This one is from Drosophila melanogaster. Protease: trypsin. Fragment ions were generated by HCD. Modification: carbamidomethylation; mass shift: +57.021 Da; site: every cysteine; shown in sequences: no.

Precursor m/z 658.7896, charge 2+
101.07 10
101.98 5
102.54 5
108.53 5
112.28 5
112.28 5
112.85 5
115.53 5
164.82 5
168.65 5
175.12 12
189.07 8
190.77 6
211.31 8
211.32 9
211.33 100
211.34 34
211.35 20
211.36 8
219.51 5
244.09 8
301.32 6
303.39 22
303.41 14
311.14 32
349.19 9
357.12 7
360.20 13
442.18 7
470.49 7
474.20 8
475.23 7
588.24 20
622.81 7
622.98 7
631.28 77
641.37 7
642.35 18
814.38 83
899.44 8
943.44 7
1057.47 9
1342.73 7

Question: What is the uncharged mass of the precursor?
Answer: M = (m/z − 1.00728) × 2 = 1315.565 Da.

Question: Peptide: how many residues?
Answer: Number of residues: 12.

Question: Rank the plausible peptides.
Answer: MGANEPNQDGQR (prob. 99%)

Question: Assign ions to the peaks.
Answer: 101.07 = imm(Q); 175.12 = y1; 189.07 = b2; 357.12 = b4-NH3; 360.20 = y3; 475.23 = y4; 814.38 = y7; 943.44 = y8; 1057.47 = y9

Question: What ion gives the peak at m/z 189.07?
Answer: m/z 189.07 is due to b2, that is, the first 2 residues (MG), charge 1+.